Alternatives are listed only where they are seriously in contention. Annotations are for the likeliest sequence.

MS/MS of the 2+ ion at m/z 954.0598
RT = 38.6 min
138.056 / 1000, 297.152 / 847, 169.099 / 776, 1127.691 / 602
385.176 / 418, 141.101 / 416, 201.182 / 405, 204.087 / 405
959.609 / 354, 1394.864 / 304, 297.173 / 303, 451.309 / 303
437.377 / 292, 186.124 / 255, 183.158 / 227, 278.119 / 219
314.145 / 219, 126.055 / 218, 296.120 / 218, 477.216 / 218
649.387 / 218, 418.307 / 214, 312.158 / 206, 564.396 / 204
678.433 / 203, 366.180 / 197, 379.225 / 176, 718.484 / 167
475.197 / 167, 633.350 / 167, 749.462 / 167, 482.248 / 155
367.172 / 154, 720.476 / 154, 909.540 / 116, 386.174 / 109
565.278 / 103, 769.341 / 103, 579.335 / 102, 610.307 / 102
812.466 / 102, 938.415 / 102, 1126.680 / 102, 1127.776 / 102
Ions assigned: 296.120 b3-H2O+; 385.176 b4+; 451.309 y1+; 564.396 y2+; 678.433 y3+; 749.462 y4+; 959.609 y6+; 1127.691 y8+; 1394.864 y11+
Candidates: {"(+42.01)-SSPAQPAVPAPLANLK(+304.21)": "probable, 90%"}
Modifications: acetylation on the N-terminus and an iTRAQ 8-plex tag on K16; Molecular formula: C79[13C]7H143N22[15N]O25; Theoretical neutral mass: 1906.0831 Da; Precursor mass error: +11.5 ppm; Matched intensity: 24%; Residues the ladder does not order: S1-A4, P6-V8, P9-A10, P11-L12

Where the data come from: Sample source (organism): Rattus norvegicus. The protease here was trypsin. Data were collected on TripleTOF 5600.